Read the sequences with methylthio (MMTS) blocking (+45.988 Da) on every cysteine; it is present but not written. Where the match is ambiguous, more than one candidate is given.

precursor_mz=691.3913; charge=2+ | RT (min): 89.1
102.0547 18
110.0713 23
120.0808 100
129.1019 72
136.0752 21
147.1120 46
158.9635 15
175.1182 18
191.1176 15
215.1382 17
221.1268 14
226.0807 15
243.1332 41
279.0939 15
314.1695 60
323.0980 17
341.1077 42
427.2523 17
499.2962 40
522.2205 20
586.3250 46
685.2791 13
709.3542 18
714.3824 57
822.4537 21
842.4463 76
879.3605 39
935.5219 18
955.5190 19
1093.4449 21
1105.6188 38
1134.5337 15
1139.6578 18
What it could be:
1) LEALLQQSPQVR (confidence 0.99)
Mods: none
Monoisotopic mass: 1380.7725 Da
Precursor error: -3.2 ppm
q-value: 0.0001
Species: Saccharomyces cerevisiae
Observed mass: 1380.768 Da
Order taken from the database: L1-E2, P9-V11
Ion assignments:
- 102.0547: imm(E)
- 175.1182: y1
- 215.1382: a2
- 243.1332: b2
- 314.1695: b3
- 427.2523: b4
- 499.2962: y4
- 586.3250: y5
- 714.3824: y6
- 842.4463: y7
- 955.5190: y8
- 1139.6578: y10

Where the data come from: The sample derives from Saccharomyces cerevisiae. enzyme=trypsin. The spectra were recorded on Q Exactive.